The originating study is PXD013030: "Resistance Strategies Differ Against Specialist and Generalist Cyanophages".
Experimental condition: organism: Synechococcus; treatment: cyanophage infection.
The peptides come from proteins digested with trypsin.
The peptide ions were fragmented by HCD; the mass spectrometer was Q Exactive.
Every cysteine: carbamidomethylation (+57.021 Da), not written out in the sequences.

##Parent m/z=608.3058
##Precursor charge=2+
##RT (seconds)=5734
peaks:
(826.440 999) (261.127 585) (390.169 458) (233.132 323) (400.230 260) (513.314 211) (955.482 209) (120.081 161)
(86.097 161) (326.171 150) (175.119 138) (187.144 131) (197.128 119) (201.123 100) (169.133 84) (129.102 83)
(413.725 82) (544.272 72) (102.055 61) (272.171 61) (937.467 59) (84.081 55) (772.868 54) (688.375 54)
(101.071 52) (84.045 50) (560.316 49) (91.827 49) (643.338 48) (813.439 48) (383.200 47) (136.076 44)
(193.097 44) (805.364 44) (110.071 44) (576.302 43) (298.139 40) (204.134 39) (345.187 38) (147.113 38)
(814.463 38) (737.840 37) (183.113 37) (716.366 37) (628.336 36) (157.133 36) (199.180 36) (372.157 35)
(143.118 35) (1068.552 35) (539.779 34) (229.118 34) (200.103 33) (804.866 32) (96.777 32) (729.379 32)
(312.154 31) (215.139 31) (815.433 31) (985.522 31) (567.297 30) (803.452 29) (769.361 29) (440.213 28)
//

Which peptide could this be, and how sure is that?
M[Oxidation]LEPTDIPQR
Conf.: 99%

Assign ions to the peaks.
84.045 (immonium E-H2O), 86.097 (immonium L/I), 101.071 (immonium Q), 102.055 (immonium E), 175.119 (y1), 197.128 (b2-CH4SO), 201.123 (internal DI-CO), 229.118 (internal DI), 233.132 (a2), 261.127 (b2), 326.171 (b3-CH4SO), 372.157 (b3-H2O), 383.200 (y3-NH3), 390.169 (b3), 400.230 (y3), 413.725 (y7(2+)), 513.314 (y4), 576.302 (prec-CH4SO(2+)), 628.336 (y5), 826.440 (y7), 937.467 (y8-H2O), 955.482 (y8)